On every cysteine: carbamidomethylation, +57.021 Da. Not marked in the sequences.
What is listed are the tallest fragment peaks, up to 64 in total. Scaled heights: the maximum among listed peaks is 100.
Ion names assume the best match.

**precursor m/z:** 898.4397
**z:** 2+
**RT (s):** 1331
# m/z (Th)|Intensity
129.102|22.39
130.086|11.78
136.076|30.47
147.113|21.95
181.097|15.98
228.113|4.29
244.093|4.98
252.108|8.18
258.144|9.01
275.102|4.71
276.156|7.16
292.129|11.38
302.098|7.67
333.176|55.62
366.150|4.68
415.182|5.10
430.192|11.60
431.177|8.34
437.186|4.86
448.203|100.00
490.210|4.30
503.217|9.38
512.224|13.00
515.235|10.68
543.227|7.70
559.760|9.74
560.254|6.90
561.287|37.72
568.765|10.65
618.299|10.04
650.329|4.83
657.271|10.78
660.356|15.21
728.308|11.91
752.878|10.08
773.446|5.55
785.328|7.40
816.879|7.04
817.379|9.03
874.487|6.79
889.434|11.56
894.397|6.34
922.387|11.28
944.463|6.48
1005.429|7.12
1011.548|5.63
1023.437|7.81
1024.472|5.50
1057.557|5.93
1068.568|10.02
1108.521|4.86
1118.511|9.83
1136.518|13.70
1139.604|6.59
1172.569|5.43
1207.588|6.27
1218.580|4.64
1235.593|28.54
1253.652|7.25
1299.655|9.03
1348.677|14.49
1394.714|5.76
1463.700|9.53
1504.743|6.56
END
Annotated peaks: 147.113 y1, 276.156 y2, 333.176 y3, 448.203 y4, 561.287 y5, 660.356 y6, 773.446 y7, 874.487 y8, 1011.548 y9, 1068.568 y10, 1139.604 y11, 1253.652 y12, 1504.743 y15, 752.878 y15^2+, 292.129 b2, 543.227 b5, 657.271 b6, 728.308 b7, 785.328 b8, 922.387 b9, 1023.437 b10, 512.224 b10^2+, 1136.518 b11, 568.765 b11^2+, 1235.593 b12, 618.299 b12^2+, 1348.677 b13, 1463.700 b14, 129.102 y1-18, 130.086 y1-17, 258.144 y2-18, 430.192 y4-18, 431.177 y4-17, 275.102 b2-17, 1005.429 b10-18, 503.217 b10-18^2+, 1118.511 b11-18, 559.760 b11-18^2+, 560.254 b11-17^2+, 816.879 b16-17^2+, 515.235 a5, 894.397 a9, 1108.521 a11, 1207.588 a12, 889.434 parent-18^2+, 252.108 internal HN, 302.098 internal N[Deamidated]GE, 366.150 internal GGHN, 415.182 internal IN[Deamidated]GE, 136.076 immonium Y, 817.379 b16-17^2+ iso1
Likeliest peptide: YQGGHNAGHTLVIN[Deamidated]GEK (prob. 99%)
Modified residues: deamidation on N14
Calculated monoisotopic mass: 1794.8649 Da
Intensity explained: 89%
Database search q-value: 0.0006
Species: Escherichia coli

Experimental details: The analysed material came from Escherichia coli. enzyme=trypsin. MS2 spectra: HCD, acquired on Q Exactive.